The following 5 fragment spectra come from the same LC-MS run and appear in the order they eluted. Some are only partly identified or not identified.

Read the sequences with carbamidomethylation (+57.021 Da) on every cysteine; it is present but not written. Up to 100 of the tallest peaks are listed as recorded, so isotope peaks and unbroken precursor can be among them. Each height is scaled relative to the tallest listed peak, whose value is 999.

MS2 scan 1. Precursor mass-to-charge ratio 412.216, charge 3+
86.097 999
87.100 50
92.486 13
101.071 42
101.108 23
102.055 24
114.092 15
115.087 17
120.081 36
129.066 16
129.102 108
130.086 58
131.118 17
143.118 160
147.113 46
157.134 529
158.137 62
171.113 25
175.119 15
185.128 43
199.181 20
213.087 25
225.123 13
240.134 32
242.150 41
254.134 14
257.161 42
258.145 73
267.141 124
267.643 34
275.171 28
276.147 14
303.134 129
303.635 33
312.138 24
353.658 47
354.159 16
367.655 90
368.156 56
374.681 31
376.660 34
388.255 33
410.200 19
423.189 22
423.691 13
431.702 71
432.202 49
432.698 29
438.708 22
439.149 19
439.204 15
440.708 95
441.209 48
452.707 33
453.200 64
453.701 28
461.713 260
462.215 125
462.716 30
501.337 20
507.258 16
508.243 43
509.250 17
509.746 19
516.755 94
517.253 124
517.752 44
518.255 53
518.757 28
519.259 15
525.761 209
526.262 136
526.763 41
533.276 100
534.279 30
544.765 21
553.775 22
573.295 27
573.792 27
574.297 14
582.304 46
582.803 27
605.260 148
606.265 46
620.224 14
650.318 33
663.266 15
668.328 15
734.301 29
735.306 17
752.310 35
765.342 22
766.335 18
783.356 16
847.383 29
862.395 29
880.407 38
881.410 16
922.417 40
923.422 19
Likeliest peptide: unassigned

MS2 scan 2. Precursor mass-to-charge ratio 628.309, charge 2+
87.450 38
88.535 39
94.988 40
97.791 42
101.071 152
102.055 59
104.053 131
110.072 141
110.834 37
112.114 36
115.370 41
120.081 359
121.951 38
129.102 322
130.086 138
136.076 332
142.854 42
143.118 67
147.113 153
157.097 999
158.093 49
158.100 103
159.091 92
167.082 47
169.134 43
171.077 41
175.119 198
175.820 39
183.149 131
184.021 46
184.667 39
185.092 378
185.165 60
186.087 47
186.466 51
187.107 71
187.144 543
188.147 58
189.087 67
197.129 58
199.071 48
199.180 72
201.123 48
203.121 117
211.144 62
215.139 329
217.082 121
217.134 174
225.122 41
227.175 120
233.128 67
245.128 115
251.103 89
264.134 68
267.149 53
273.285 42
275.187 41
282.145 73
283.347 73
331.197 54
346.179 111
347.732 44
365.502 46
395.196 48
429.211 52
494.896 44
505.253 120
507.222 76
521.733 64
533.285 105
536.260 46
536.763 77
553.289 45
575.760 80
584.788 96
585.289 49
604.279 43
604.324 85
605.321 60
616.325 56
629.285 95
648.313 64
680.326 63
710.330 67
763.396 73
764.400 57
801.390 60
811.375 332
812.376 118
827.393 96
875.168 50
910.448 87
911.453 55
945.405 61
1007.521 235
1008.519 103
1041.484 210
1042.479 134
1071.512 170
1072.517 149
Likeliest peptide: TLMVYDMNLR (80%)
Identified fragments: 104.05 is imm(M); 136.08 is imm(Y); 158.09 is y1-NH3; 175.12 is y1; 187.14 is a2; 188.15 is a2 isotope; 197.13 is b2-H2O; 215.14 is b2; 346.18 is b3; 533.29 is y4; 648.31 is y5; 811.38 is y6; 812.38 is y6 isotope; 910.45 is y7; 911.45 is y7 isotope; 1041.48 is y8; 1042.48 is y8 isotope

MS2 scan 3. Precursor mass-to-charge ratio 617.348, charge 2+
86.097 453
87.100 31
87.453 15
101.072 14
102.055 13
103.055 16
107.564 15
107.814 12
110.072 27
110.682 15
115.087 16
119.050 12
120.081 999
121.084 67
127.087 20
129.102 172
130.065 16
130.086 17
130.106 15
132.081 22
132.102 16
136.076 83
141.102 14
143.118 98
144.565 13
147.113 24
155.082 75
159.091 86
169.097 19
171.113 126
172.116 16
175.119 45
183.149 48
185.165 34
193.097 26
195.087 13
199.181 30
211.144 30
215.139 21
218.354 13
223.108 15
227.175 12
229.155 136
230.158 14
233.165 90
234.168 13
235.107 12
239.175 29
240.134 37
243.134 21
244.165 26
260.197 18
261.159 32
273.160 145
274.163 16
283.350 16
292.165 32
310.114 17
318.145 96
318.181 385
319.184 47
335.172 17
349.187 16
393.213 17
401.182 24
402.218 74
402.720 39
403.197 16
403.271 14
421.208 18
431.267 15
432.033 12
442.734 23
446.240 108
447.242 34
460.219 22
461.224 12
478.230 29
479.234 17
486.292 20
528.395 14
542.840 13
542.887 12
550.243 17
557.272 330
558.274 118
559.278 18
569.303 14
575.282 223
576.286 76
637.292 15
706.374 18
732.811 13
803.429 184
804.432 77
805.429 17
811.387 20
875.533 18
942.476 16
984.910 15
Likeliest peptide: not identified

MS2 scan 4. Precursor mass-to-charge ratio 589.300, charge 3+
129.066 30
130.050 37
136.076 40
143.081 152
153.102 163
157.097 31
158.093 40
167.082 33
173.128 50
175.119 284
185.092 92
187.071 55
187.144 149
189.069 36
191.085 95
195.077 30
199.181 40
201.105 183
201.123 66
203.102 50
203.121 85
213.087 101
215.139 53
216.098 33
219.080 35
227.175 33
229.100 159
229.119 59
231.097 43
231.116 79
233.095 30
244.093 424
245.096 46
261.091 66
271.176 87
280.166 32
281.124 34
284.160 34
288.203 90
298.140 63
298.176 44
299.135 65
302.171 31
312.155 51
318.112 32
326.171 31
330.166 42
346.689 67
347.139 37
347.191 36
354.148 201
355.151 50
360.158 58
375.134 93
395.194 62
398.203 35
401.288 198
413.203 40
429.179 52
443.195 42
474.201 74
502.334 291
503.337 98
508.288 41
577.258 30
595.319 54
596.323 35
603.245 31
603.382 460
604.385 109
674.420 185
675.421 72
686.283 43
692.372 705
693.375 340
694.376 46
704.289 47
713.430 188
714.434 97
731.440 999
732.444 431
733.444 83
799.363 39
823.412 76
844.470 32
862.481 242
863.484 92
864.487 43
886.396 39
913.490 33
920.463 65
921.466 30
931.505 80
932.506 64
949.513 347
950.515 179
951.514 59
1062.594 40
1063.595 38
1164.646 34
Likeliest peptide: unidentified

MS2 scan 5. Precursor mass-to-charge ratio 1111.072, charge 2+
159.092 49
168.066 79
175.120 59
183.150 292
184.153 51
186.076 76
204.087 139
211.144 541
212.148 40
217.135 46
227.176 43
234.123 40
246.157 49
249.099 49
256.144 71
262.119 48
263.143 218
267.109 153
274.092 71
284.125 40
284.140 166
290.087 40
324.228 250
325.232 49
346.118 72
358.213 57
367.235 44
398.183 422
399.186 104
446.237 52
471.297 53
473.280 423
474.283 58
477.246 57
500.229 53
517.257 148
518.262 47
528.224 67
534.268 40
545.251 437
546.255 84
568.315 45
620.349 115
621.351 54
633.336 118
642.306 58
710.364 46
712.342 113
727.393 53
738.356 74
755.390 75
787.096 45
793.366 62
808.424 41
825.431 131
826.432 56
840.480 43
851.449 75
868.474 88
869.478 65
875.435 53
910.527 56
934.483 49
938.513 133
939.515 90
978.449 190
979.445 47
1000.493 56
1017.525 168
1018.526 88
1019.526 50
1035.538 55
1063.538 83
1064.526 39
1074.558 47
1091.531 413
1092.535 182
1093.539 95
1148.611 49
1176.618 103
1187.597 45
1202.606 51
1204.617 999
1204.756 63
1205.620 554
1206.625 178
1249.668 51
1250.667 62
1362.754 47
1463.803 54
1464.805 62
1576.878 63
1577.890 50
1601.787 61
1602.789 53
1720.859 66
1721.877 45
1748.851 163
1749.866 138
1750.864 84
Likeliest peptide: unknown

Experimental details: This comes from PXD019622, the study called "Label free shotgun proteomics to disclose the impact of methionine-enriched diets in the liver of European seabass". Species sampled: Dicentrarchus labrax. Conditions of this sample: material: liver; time: 85 days of feeding. Proteins were cut into peptides with trypsin. These spectra were measured on Q Exactive.